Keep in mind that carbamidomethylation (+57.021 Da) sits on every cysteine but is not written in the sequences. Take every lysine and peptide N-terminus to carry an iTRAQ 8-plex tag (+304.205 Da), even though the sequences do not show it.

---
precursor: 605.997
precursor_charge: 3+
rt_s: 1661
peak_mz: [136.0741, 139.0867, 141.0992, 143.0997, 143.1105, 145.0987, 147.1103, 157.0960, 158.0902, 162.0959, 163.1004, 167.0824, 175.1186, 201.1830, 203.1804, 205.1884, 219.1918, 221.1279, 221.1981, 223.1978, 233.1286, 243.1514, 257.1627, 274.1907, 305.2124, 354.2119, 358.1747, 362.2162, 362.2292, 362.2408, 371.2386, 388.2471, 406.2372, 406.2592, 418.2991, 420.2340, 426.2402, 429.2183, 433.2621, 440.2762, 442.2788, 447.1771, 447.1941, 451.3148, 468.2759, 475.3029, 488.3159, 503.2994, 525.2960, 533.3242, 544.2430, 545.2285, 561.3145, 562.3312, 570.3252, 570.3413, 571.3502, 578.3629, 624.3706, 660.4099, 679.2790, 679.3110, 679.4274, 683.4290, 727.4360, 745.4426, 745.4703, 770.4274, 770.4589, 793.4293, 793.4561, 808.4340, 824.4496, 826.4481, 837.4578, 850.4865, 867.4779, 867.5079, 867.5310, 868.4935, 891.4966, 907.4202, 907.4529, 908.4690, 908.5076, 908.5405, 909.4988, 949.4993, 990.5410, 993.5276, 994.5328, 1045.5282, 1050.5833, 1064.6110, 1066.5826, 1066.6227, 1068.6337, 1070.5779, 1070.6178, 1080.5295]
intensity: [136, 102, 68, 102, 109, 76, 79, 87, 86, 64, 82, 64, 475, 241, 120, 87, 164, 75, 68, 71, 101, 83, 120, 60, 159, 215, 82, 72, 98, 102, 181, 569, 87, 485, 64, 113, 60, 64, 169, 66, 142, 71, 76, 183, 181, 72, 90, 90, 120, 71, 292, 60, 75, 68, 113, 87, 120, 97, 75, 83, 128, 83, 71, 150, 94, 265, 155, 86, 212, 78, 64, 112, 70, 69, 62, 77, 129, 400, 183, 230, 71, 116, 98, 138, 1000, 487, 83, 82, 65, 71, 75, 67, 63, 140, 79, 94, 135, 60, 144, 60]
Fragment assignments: y(1) 175.12, y(2) 274.19, y(3) 371.24, y(4) 442.28, y(5) 570.34, y(6) 683.43, y(7) 770.46, y(8) 867.51, b(1) 406.26, b(6) 949.50, y(1)-NH3 158.09, y(2)-NH3 257.16, y(3)-NH3 354.21, y(8)-NH3 850.49, p++ 908.51, PSLQ internal 426.24, PPYA internal 429.22, PPYAD internal 544.24, immonium Y 136.07, tag ion 305.21
Rank 1: TPPYADPSLQAPVR
Match confidence: 99%
Chemical formula: C75[13C]7H130N21[15N]O24
Explained intensity: 34%
Bonds covered: 9 of 13
Source protein: Transcription factor p65 (RELA, A0A0D6CBM2)
Location: 254-267
Residues whose order the peaks leave open: P2-D6

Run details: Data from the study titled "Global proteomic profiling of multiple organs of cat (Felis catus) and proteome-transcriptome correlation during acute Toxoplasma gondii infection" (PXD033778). The sample is from Felis catus. The sample: time: 7 days post-infection. Digestion was done with trypsin. Acquisition was done on TripleTOF 5600.